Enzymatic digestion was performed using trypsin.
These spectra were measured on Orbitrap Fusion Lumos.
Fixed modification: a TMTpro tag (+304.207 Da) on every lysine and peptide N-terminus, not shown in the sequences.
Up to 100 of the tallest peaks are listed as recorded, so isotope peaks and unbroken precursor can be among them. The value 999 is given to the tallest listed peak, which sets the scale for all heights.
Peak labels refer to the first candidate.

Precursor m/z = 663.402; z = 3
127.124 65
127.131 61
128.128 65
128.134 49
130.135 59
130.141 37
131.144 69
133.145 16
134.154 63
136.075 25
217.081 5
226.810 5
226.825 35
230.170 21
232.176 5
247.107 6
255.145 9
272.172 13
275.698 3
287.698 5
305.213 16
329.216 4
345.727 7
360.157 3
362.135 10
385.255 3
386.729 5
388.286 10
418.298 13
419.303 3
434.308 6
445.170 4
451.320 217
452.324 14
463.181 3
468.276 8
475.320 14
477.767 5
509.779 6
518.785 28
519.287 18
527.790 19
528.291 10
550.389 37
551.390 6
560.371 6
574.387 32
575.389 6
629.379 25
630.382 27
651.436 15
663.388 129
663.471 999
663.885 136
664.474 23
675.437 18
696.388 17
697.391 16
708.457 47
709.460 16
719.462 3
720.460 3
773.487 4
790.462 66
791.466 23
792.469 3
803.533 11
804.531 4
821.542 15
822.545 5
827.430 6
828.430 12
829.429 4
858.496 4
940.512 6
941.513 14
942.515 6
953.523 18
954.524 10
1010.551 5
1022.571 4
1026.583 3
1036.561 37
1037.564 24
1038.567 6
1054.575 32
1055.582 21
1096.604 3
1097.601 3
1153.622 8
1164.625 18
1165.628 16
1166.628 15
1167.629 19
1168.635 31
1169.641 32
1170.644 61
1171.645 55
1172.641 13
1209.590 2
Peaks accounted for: 127.124 -> reporter ion; 127.131 -> reporter ion; 128.128 -> reporter ion; 128.134 -> reporter ion; 130.135 -> reporter ion; 130.141 -> reporter ion; 131.144 -> reporter ion; 133.145 -> reporter ion; 134.154 -> reporter ion; 136.075 -> imm Y; 217.081 -> TD internal; 275.698 -> y2^2; 305.213 -> intact tag; 345.727 -> y4-H2O^2; 418.298 -> b1; 419.303 -> b1 isotope; 451.320 -> y1; 452.324 -> y1 isotope; 475.320 -> b2; 550.389 -> y2; 551.390 -> y2 isotope; 574.387 -> b3; 575.389 -> b3 isotope; 651.436 -> y3; 675.437 -> b4; 708.457 -> y4; 709.460 -> y4 isotope; 790.462 -> b5; 791.466 -> b5 isotope; 792.469 -> b5 2nd isotope; 803.533 -> y5-H2O; 804.531 -> y5-H2O isotope; 821.542 -> y5; 822.545 -> y5 isotope; 953.523 -> b6; 954.524 -> b6 isotope; 1026.583 -> a7; 1036.561 -> b7-H2O; 1037.564 -> b7-H2O isotope; 1038.567 -> b7-H2O 2nd isotope; 1054.575 -> b7; 1055.582 -> b7 isotope
Call: IGVTDYTILGTVK (almost certain, 99%)
Formula: C79[13C]14H156N16[15N]4O26 | Calculated mass: 1987.1851 Da | Intensity explained: 39% | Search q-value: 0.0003 | Order not fixed by the main ion series: none
Looks chimeric with: YIDMLIPR [z=2] - 272.172 -> y2; 385.255 -> y3; 629.379 -> y5; 696.388 -> b3; 827.430 -> b4; 940.512 -> b5